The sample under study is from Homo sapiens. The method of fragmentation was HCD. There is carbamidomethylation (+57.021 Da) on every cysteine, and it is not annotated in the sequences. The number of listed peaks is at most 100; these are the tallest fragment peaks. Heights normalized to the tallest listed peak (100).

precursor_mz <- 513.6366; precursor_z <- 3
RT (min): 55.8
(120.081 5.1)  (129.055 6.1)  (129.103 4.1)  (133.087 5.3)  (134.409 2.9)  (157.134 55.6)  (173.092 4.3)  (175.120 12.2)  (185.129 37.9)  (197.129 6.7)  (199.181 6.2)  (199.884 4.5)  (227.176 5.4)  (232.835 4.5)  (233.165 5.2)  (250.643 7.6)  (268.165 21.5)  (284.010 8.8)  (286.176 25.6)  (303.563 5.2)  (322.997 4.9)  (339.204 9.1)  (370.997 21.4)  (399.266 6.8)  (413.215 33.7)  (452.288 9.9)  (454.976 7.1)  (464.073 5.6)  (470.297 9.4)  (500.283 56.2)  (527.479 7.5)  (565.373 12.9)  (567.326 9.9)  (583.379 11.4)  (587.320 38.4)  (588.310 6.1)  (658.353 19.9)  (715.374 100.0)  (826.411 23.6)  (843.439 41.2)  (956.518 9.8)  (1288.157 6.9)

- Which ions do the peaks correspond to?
  175.120 -> y1 | 500.283 -> y4 | 250.643 -> y4(2+) | 587.320 -> y5 | 658.353 -> y6 | 715.374 -> y7 | 843.439 -> y8 | 956.518 -> y9 | 185.129 -> b2 | 399.266 -> b4 | 470.297 -> b5 | 583.379 -> b6 | 826.411 -> y8-17 | 413.215 -> y8-18(2+) | 452.288 -> b5-18 | 565.373 -> b6-18 | 157.134 -> a2 | 173.092 -> internal-TA | 197.129 -> internal-PV | 199.181 -> internal-LL-28 | 227.176 -> internal-LL | 268.165 -> internal-LTA-18 | 286.176 -> internal-LTA

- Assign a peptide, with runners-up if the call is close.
  ALLTALLQGASPVER (highly likely)

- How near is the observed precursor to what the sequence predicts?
  With a calculated m/z of 513.6349, the error comes to +3.4 ppm.

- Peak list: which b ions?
  b2, b4, b5 and b6.

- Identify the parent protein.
  Engulfment and cell motility protein 3 (ELMO3, Q96BJ8), residues 233 to 247.